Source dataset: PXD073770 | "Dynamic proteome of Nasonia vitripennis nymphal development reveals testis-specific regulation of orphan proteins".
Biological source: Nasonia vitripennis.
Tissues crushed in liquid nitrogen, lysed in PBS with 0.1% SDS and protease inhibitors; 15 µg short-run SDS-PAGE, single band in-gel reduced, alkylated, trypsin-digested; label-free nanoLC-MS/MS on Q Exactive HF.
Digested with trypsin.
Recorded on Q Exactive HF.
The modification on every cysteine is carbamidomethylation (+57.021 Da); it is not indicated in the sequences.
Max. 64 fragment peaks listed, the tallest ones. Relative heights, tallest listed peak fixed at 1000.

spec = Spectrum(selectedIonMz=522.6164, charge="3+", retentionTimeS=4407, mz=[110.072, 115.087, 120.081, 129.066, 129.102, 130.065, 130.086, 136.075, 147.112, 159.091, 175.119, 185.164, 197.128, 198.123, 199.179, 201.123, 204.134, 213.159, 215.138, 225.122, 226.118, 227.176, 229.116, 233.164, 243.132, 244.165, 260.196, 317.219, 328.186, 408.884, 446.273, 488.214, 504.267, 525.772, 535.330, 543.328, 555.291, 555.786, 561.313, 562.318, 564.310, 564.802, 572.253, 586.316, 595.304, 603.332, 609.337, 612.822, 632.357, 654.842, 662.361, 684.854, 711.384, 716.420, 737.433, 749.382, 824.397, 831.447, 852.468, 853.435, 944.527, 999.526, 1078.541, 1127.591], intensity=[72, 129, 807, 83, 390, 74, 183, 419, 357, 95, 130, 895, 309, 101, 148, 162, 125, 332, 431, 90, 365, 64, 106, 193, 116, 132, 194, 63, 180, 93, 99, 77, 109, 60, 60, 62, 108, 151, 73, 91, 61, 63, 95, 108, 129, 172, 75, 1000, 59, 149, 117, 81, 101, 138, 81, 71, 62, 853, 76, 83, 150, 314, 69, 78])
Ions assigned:
147.112: y1
260.196: y2
446.273: y3
609.337: y4
737.433: y5
852.468: y6
999.526: y7
1127.591: y8
612.822: y9²⁺
408.884: y9³⁺
662.361: y10²⁺
243.132: b2
129.102: y1-H2O
130.086: y1-NH3
555.291: y8-H2O²⁺
555.786: y8-NH3²⁺
225.122: b2-H2O
215.138: a2
197.128: internal VP
198.123: internal PQ-CO
226.118: internal PQ
488.214: internal PQFD
120.081: immonium F
136.075: immonium Y
159.091: immonium W
Ranking:
* EIVPQFDKYWLK (high)
Molecular formula: C77H112N16O19
Monoisotopic mass: 1564.8290 Da
Error: -1.0 ppm
Explained intensity: 51%
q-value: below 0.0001
Likely interfering peptide: VLDIVDELK, 2+, precursor 522.30. Ions: b2 213.159, b3 328.186, y4 504.267, y5 603.332, y6 716.420, y7 831.447, y8 944.527